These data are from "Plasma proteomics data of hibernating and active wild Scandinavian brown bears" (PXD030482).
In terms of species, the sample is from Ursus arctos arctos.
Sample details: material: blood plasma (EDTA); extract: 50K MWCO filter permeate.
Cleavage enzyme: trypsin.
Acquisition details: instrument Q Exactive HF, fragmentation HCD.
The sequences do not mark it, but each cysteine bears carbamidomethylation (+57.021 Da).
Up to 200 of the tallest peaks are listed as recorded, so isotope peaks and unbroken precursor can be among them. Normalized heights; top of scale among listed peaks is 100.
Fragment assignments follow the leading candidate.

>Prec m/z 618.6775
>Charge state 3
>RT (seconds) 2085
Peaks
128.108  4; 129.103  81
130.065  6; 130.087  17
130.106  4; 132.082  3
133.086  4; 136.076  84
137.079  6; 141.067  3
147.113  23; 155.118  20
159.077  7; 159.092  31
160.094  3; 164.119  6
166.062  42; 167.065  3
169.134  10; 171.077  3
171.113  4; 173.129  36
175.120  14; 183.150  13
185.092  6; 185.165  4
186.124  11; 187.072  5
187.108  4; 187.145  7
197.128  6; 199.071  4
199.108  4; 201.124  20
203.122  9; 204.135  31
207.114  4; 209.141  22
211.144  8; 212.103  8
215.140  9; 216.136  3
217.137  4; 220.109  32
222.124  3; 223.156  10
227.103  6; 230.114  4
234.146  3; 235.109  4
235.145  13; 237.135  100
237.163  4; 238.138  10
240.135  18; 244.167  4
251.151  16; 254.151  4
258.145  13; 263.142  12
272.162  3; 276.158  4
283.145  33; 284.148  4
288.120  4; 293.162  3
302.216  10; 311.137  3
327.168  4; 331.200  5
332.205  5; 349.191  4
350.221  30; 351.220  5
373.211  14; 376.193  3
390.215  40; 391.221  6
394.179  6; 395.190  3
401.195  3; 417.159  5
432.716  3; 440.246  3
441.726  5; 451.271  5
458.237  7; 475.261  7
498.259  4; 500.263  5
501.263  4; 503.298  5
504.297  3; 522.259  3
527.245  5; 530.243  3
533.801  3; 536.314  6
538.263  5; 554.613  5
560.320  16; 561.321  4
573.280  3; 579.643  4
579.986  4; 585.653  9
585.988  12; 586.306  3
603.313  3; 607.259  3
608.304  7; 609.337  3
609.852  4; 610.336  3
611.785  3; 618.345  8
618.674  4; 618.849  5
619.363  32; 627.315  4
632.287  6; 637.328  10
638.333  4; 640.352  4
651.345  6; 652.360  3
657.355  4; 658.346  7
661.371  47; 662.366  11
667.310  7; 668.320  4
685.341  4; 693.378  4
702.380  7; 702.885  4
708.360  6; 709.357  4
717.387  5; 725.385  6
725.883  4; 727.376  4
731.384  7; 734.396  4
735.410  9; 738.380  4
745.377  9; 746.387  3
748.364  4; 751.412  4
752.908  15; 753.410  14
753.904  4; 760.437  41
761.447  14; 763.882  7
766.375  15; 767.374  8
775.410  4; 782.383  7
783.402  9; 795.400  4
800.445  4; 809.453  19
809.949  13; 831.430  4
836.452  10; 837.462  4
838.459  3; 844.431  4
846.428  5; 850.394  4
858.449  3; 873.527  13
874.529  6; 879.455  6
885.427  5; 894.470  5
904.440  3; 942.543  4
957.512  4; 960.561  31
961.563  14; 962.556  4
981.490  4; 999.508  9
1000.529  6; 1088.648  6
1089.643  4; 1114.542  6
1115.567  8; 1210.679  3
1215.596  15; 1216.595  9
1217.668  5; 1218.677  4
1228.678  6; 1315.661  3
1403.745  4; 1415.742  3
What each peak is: y_1-H2O+ = 129.10; y_1-NH3+ = 130.09; y_1-H2O+ M+1 = 130.11; y_1+ = 147.11; imm W = 159.09; imm W M+1 = 160.09; y_2-H2O+ = 186.12; y_2-NH3+ = 187.11; y_2+ = 204.14; a_2+ = 209.14; b_2+ = 237.14; b_2+ M+1 = 238.14; internal-VTG-H2O = 240.14; internal-LTG-H2O = 254.15; internal-VTG = 258.15; internal-LTG = 272.16; internal-TGE = 288.12; b_3+ = 350.22; y_3+ = 390.22; y_3+ M+1 = 391.22; b_4+ = 451.27; y_4+ = 503.30; y_4+ M+1 = 504.30; y_10-NH3++ = 536.31; y_5+ = 560.32; y_5+ M+1 = 561.32; y_16+++ = 585.65; y_16+++ M+1 = 585.99; a_6+ = 609.34; parent+++ = 618.67; b_6+ = 637.33; b_6+ M+1 = 638.33; y_6+ = 661.37; y_13-H2O++ = 693.38; y_13++ = 702.38; y_13++ M+1 = 702.89; a_7+ = 738.38; b_7-H2O+ = 748.36; y_14++ = 752.91; y_14++ M+1 = 753.41; y_7+ = 760.44; y_7+ M+1 = 761.45; b_7+ = 766.38; b_7+ M+1 = 767.37; y_15-H2O++ = 800.45; y_15++ = 809.45; y_15++ M+1 = 809.95; y_8+ = 873.53; y_8+ M+1 = 874.53; b_8+ = 894.47; y_9-H2O+ = 942.54; y_9+ = 960.56; y_9+ M+1 = 961.56; b_9+ = 981.49; y_10+ = 1088.65; y_10+ M+1 = 1089.64; y_13+ = 1403.75
Best match: VHLTGEEKSLVTGLWGK (confidence 0.99)
Molecular formula: C84H136N22O25 | Precursor mass error: +3.2 ppm | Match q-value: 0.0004